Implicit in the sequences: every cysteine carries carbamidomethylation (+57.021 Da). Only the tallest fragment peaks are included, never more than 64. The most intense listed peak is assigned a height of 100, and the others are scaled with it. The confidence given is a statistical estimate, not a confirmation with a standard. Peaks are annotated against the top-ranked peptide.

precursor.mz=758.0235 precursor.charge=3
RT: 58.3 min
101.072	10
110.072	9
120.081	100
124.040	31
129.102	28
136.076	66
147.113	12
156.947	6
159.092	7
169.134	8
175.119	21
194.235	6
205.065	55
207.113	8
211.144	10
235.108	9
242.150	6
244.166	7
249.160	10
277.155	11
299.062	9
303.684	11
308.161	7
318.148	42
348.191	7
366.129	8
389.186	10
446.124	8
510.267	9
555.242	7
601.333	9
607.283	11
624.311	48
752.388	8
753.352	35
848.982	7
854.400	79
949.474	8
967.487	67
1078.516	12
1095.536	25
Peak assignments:
- 120.081: immonium F
- 854.400: y7
- 967.487: y8
- 136.076: immonium Y
- 205.065: b2
- 624.311: y5
- 318.148: b3
- 753.352: y6
- 1095.536: y9
- 175.119: y1
- 1078.516: y9-NH3
- 277.155: YL internal
- 607.283: y5-NH3
- 101.072: immonium Q
- 389.186: b4
- 249.160: YL-CO internal
- 510.267: y4
- 601.333: b6-CH4SO
- 235.108: AY internal
- 366.129: YDS internal
- 207.113: AY-CO internal
- 949.474: y8-H2O
- 555.242: YLYD internal
- 348.191: LAY internal
- 242.150: QL internal
Rank 1: GM[Oxidation]LAYLYDSFQLTENSFTR, probability 99%
Modified residues: oxidation on M2
Elemental formula: C102H150N24O33S
Theoretical neutral mass: 2271.0518 Da
Error: -1.4 ppm
Matched intensity: 79%
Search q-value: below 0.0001
Protein match: DNA polymerase subunit gamma-2 (POLG2, Q9UHN1)

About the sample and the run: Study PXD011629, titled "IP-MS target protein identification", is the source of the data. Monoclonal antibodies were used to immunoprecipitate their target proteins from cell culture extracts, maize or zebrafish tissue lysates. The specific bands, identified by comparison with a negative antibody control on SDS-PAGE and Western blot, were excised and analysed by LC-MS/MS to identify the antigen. Digestion of the proteins employed trypsin. Fragmentation was carried out by HCD.